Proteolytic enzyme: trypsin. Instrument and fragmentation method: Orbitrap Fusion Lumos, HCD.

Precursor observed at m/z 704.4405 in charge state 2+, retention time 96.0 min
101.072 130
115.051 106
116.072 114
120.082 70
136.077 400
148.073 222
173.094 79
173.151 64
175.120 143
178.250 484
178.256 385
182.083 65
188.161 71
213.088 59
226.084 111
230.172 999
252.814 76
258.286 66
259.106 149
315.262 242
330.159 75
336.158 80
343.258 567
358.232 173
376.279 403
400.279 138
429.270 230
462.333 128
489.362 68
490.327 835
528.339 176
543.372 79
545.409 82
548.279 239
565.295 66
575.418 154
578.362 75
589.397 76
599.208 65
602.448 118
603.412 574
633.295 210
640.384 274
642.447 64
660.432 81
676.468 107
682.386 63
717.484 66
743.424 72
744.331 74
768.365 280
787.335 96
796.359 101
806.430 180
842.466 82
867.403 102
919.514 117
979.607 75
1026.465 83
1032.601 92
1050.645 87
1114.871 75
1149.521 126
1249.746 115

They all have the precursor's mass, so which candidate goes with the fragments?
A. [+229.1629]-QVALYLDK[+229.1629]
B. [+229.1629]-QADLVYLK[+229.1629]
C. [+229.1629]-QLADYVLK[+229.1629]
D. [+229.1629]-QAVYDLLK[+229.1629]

D, namely [+229.1629]-QAVYDLLK[+229.1629]. The counts of b and y ions that match are 5 for A, 8 for B, 6 for C and 12 for D.

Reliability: confident
Explained peaks:
ion	m/z
immonium Q	101.072
immonium Y	136.077
intact tag	230.172
b(1)	358.232
y(1)	376.279
b(2)	429.270
y(2)	489.362
b(3)	528.339
y(3)	602.448
y(4)	717.484
b(5)	806.430
b(6)	919.514
y(6)	979.607
b(7)	1032.601
y(7)	1050.645